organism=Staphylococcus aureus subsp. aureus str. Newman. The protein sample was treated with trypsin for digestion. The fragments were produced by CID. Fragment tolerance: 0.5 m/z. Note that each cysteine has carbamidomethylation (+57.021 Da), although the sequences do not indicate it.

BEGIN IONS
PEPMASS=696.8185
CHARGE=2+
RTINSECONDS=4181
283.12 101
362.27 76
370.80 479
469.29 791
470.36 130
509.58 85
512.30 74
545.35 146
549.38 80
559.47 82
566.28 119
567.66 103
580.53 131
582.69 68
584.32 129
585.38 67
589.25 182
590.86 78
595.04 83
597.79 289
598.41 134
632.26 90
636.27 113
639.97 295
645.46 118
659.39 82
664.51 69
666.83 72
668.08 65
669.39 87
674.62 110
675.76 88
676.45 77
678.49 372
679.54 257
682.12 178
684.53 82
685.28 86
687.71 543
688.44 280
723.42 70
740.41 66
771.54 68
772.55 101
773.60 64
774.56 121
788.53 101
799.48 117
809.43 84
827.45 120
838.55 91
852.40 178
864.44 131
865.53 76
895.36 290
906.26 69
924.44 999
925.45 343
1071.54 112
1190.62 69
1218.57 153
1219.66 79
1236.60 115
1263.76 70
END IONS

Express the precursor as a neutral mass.
Computed: 1391.622 Da. Method: (m/z − 1.00728) × 2.

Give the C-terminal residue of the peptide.
It is arginine (R).

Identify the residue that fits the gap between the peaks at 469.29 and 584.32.
Peak-to-peak difference 115.03; matches aspartate (D), residue mass 115.03.

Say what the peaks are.
y3 +FFR = 469.29, y4 +D = 584.32, y5 +R = 740.41, y9^2 = 549.38, y10^2 +P = 597.79, b8 = 809.43, b9 +D = 924.44, b10 +F = 1071.54, b11 +F = 1218.57, y4-H2O = 566.28, y5-NH3 = 723.42, y7-NH3 = 895.36, y11-H2O = 1263.76, b7-NH3 = 636.27, b9-H2O = 906.26, a11 = 1190.62, parent-H2O^2 = 687.71, y3 M+1 = 470.36, b9 M+1 = 925.45, b11 M+1 = 1219.66

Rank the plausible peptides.
(-17.03)-QSPGQGDRDFFR (very strong, 99%)